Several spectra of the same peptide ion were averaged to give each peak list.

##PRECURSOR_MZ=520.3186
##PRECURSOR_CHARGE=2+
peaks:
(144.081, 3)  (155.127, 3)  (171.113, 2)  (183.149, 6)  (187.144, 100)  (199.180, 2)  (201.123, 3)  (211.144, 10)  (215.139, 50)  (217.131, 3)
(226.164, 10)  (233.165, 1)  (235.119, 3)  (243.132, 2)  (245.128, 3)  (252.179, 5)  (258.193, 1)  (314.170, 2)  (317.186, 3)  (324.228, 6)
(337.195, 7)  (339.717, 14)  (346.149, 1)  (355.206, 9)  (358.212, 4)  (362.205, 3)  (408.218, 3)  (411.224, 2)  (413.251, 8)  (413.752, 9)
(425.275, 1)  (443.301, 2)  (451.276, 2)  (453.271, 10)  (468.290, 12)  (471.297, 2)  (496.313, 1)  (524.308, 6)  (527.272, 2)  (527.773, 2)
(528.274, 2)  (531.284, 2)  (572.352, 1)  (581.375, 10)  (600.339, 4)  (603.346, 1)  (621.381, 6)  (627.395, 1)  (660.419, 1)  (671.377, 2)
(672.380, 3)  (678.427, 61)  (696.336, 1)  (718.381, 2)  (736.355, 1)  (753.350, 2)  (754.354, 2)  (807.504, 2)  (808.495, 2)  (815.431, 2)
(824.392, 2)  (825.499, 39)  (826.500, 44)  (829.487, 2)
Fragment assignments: 678.427 = y6+; 339.717 = y6++; 825.499 = y7+ +F; 413.251 = y7++; 215.139 = b2+ +TL; 362.205 = b3+ +F; 187.144 = a2+; 235.119 = internal-HP
Rank 1: TLFHPAIIK
Chance of being right: 75%
Close rivals: TLFPHAIIK 5%; anything else 20%
The order of two neighbouring residues is in doubt.

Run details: Species sampled: Mus musculus. The experiment used HCD for fragmentation.